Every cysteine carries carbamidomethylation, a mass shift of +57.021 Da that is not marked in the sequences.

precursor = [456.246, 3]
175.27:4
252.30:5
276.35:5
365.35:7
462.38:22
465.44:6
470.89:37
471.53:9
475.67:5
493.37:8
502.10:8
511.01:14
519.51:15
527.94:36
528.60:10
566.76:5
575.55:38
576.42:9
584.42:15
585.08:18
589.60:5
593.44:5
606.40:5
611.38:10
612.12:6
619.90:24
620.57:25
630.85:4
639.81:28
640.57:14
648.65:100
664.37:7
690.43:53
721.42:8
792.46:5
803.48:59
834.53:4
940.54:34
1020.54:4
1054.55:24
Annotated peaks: y11 2+ (648.65), y6 (803.48), y5 (690.43), y4 or y9-H2O 2+ (575.55), y7 2+ (470.89), y8 2+ (527.94), y7 (940.54), y11-NH3 2+ or y11-H2O 2+ (639.81), y8 (1054.55), y10 2+ (619.90), y3 (462.38), y9 2+ (584.42), b8 (792.46), y2 (276.35), y1 (175.27)
Call: AGALNHLDIWTR [0.99]
Molecular formula: C61H95N19O17; Calculated monoisotopic mass: 1365.7153 Da; Backbone bonds with an ion: 11 of 11; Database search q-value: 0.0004; Precursor neutral mass: 1365.716 Da

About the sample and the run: Sample conditions: run type: fraction series; organism: Candidatus Nanohaloarchaeum antarcticus with Halorubrum lacusprofundi (enrichment co-culture); material: cells (whole cell protein extract); extract: SDS-PAGE gel slice, in-gel trypsin digest; fraction: gel slice below 52 kDa. Proteins were subjected to digestion with trypsin. These spectra were measured on Orbitrap Fusion Lumos. Low-resolution MS/MS; allow 0.5 m/z on fragment masses.